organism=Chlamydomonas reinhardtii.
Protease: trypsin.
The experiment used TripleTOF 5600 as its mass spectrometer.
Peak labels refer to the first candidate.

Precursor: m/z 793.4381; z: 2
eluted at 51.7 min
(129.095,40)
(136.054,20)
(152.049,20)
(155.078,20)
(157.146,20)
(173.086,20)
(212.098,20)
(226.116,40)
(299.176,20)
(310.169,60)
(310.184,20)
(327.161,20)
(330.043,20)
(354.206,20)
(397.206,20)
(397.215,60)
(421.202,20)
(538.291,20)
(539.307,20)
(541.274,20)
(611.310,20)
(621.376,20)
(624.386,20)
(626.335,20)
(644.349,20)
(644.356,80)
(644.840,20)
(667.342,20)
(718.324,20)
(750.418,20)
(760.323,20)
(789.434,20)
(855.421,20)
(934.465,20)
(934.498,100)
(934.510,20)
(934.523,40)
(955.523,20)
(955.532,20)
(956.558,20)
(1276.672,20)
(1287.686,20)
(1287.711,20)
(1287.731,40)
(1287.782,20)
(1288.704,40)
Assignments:
mz,ion
310.184,y2
538.291,y4
667.342,y5
934.498,y8
1287.686,y12
644.349,y12²⁺
299.176,b3
1276.672,b13
421.202,y3-H2O
789.434,b9-NH3
Candidate sequences:
1. LANPGAKPGIEVEYK (confidence 90%)
Modified residues: none
Formula: C72H116N18O22
Monoisotopic mass: 1584.8512 Da
Mass error: +6.6 ppm
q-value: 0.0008
Order taken from the database: L1-N3, P4-K7, P8-I10, V12-E13, Y14-K15